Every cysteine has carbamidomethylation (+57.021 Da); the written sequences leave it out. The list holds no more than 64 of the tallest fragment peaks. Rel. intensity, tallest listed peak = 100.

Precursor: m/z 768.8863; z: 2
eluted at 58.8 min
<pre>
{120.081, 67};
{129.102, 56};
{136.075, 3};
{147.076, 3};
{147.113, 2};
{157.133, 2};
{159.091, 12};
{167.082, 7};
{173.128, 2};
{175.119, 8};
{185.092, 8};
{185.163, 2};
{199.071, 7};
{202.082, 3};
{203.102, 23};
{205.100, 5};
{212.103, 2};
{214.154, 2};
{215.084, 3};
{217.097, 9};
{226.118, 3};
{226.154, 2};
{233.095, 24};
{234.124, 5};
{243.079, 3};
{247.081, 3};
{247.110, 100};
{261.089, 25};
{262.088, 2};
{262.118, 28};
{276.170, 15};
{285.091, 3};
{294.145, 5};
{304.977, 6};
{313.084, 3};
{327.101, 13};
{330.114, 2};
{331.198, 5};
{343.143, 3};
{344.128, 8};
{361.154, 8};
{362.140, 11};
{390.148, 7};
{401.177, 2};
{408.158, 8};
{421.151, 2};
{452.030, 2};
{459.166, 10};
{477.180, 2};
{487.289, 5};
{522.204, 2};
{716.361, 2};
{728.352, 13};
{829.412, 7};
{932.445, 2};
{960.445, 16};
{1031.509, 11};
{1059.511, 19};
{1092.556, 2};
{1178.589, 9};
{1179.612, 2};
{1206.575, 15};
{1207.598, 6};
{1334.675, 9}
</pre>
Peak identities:
* 120.081 = Imm-F
* 185.092 = y2-18
* 203.102 = y2
* 331.198 = y3
* 401.177 = b3
* 716.361 = b12(2+)
* 728.352 = b6
* 829.412 = b7
* 932.445 = a8
* 960.445 = b8
* 1031.509 = a9
* 1059.511 = b9
* 1178.589 = a10
* 1206.575 = b10
* 1334.675 = b11
Match: REDIVDTMVFKPS
Confidence: 99%
Modified residues: none | Chemical formula: C67H109N17O22S | Theoretical neutral mass: 1535.7654 Da | Matched intensity: 32% | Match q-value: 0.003 | Organism: Mus musculus | Neutral mass: 1535.758 Da

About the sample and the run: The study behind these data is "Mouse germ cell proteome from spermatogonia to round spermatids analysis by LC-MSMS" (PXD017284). Source organism: Mus musculus. Experimental condition: material: male germ cells; fraction: fraction 5. Digestion protease: trypsin. Fragment spectra were generated by HCD and measured on Q Exactive HF.